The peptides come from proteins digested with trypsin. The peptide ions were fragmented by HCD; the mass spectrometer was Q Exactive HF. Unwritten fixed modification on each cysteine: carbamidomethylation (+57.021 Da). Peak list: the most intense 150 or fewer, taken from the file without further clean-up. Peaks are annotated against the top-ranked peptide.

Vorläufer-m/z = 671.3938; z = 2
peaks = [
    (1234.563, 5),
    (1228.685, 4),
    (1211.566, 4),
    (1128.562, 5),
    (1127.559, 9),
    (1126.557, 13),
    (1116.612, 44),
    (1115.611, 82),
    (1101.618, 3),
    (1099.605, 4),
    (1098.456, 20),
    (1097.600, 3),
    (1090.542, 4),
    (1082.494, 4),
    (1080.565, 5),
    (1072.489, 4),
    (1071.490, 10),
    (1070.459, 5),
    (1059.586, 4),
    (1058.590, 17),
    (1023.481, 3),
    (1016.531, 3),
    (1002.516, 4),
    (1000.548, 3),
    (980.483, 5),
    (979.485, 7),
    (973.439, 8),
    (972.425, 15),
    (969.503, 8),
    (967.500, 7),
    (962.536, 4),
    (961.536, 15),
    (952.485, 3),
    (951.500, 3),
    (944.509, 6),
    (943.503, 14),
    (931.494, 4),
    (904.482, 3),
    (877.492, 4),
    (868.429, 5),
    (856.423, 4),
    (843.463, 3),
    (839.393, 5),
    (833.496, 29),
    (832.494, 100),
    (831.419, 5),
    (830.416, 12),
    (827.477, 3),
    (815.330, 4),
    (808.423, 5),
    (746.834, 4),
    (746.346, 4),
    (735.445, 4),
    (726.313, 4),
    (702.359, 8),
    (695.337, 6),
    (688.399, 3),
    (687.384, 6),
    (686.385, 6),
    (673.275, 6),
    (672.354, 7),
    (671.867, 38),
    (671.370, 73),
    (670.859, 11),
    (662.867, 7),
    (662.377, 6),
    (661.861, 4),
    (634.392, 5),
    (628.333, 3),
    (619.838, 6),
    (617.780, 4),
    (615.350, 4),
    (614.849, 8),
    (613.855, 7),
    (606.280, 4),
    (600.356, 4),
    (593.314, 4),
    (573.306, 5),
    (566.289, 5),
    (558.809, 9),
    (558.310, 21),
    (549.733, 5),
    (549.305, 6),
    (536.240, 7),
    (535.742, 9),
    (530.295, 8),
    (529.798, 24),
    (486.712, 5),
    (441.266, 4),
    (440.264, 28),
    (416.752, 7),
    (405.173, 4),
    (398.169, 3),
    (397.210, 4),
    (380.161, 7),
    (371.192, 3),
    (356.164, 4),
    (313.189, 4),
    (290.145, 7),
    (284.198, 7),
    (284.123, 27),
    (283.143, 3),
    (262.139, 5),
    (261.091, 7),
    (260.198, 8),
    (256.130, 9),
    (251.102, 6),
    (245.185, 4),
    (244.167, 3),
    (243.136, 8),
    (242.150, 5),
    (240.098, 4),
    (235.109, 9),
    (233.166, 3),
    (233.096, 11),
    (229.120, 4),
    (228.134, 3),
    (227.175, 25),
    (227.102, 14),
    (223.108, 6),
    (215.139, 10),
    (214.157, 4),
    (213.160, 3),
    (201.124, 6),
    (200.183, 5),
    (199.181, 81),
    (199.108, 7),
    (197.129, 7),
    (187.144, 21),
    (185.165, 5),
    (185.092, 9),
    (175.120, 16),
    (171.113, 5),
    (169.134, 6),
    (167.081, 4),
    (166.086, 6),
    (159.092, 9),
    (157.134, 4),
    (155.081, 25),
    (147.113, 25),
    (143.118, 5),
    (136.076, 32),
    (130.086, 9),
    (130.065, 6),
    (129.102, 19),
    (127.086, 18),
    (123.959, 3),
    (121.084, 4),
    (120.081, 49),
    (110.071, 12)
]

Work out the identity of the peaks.
147.113 = y1 +K; 260.198 = y2 +I; 634.392 = y5 +NFL; 735.445 = y6 +T; 832.494 = y7 +P; 416.752 = y7(2+); 961.536 = y8 +E; 1058.590 = y9 +P; 529.798 = y9(2+); 1115.611 = y10 +G; 558.310 = y10(2+); 1228.685 = y11 +I; 614.849 = y11(2+); 227.175 = b2 +II; 284.198 = b3 +G; 969.503 = b9; 129.102 = y1-H2O; 130.086 = y1-NH3; 1097.600 = y10-H2O; 549.305 = y10-H2O(2+); 951.500 = b9-H2O; 952.485 = b9-NH3; 199.181 = a2; 127.086 = internal GP-CO; 143.118 = internal IG-CO; 155.081 = internal GP; 171.113 = internal IG; 199.108 = internal PT; 227.102 = internal PE; 284.123 = internal GPE; 397.210 = internal IGPE; 573.306 = internal PTNFL; 686.385 = internal PTNFLI; 120.081 = Imm-F; 121.084 = Imm-F isotope; 200.183 = a2 isotope; 530.295 = y9(2+) isotope; 558.809 = y10(2+) isotope; 615.350 = y11(2+) isotope; 833.496 = y7 isotope; 962.536 = y8 isotope; 1059.586 = y9 isotope; 1116.612 = y10 isotope

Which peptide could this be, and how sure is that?
* IIGPEPTNFLIK, probability 99%
Probable second peptide in the scan: EMLEQFYVGELHMDDR (3+, m/z 671.30): 175.120 = y1; 261.091 = b2; 290.145 = y2; 405.173 = y3; 673.275 = y5; 972.425 = y8; 1071.490 = y9